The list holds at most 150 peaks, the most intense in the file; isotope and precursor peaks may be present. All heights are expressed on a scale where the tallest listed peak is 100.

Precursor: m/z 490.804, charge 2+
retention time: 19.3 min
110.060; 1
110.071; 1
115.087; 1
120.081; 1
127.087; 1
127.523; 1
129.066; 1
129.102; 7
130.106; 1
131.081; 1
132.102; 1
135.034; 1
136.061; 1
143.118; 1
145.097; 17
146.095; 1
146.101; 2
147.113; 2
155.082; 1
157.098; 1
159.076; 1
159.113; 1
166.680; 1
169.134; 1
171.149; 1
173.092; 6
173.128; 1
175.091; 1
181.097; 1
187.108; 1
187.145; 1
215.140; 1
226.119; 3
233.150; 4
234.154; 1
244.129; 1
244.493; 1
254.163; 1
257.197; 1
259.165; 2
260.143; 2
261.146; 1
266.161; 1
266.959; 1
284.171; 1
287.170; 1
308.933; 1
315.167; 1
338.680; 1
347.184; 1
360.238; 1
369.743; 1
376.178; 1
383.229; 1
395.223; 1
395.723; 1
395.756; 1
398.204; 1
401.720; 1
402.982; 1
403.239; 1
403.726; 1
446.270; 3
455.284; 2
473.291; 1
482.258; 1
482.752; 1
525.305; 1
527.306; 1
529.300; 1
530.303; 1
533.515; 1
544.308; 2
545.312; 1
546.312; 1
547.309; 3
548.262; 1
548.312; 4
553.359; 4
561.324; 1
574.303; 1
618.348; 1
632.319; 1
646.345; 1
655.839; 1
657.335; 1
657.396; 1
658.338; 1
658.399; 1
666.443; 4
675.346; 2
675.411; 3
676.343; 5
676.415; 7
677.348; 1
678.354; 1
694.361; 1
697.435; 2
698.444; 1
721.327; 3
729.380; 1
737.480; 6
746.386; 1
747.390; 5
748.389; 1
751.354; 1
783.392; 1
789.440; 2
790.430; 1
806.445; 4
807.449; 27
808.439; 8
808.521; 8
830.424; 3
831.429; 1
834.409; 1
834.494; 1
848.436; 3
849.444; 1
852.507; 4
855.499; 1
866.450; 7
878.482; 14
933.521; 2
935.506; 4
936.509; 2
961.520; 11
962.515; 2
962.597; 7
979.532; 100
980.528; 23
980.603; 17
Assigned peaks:
y(1)	147.113
y(2)	284.171
y(4)	553.359
y(5)	666.443
y(6)	737.480
y(7)	808.521
y(8)^2+	455.284
b(2)	173.092
b(3)	244.129
b(4)	315.167
b(7)	697.435
b(8)	834.494
y(1)-H2O	129.102
y(2)-H2O	266.161
b(2)-H2O	155.082
b(3)-H2O	226.119
a(2)	145.097
a(4)	287.170
precursor	980.603
H immonium	110.071
y(1)-H2O isotope	130.106
a(2) isotope	146.101
b(7) isotope	698.444
Candidate: ATAALLRHK [firm]
Explained intensity: 22% | Cleavages seen: 7 of 8 | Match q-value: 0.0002 | Protein match: Membrane progestin receptor beta (PAQR8, Q8TEZ7) | Residues: 336-344 | Protein's organism: Homo sapiens | Observed mass: 979.593 Da

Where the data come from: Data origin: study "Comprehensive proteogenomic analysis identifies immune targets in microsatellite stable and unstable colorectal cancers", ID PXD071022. The origin of the sample is Homo sapiens. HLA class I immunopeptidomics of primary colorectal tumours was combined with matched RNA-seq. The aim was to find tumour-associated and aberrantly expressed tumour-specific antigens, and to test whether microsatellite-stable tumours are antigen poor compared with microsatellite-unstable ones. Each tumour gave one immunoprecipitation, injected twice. Experimental condition: material: primary tumor tissue (colon); clinical group: colorectal adenocarcinoma; extract: HLA class I peptides (W6/32 immunoprecipitation). Which protease was used? None; the peptides were measured undigested. Instrument of acquisition: Orbitrap Ascend.